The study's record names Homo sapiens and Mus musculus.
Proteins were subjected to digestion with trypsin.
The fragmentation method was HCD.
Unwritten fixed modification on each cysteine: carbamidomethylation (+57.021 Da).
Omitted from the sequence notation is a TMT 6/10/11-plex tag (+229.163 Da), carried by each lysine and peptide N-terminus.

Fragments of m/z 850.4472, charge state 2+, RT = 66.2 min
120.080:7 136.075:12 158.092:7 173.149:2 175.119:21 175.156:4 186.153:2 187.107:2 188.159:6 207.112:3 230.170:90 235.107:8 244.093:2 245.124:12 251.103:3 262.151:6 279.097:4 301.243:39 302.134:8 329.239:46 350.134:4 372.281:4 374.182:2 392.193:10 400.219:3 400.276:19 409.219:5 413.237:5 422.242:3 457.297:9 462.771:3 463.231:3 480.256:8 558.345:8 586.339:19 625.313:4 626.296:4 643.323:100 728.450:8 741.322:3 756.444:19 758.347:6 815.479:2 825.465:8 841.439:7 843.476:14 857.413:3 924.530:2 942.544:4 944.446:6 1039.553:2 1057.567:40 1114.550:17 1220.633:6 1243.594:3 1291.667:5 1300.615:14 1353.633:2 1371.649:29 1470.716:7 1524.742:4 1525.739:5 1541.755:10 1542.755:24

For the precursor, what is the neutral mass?
It comes to 1698.880 Da, via (m/z − 1.00728) × 2.

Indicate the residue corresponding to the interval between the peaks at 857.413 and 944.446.
The gap comes to 87.033. The residue that fits is serine (S), residue mass 87.032.

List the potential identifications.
{"VAGEGLSVDYAFSR": 0.99}

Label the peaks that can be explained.
y1 (175.119), y2 (262.151), y3 (409.219), y4 (480.256), y5 (643.323), y6 (758.347), y7 (857.413), y8 (944.446), y10 (1114.550), y11 (1243.594), y12 (1300.615), y13 (1371.649), b1 (329.239), b2 (400.276), b3 (457.297), b4 (586.339), b6 (756.444), b7 (843.476), b8 (942.544), b9 (1057.567), b10 (1220.633), b11 (1291.667), y1-NH3 (158.092), y2-NH3 (245.124), y3-NH3 (392.193), y4-NH3 (463.231), y5-H2O (625.313), y5-NH3 (626.296), y6-NH3 (741.322), y13-H2O (1353.633), b7-H2O (825.465), b8-H2O (924.530), b9-H2O (1039.553), a1 (301.243), a2 (372.281), a4 (558.345), a6 (728.450), a7 (815.479), precursor-H2O++ (841.439), internal SV (187.107), internal YA-CO (207.112), internal YA (235.107), internal GEG (244.093), internal DY-CO (251.103), internal DY (279.097), internal SVD (302.134), internal DYA (350.134), imm. F (120.080), imm. Y (136.075), whole tag (230.170)

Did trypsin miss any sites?
Missed cleavages: none.

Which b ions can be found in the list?
b1, b2, b3, b4, b6, b7, b8, b9, b10 and b11.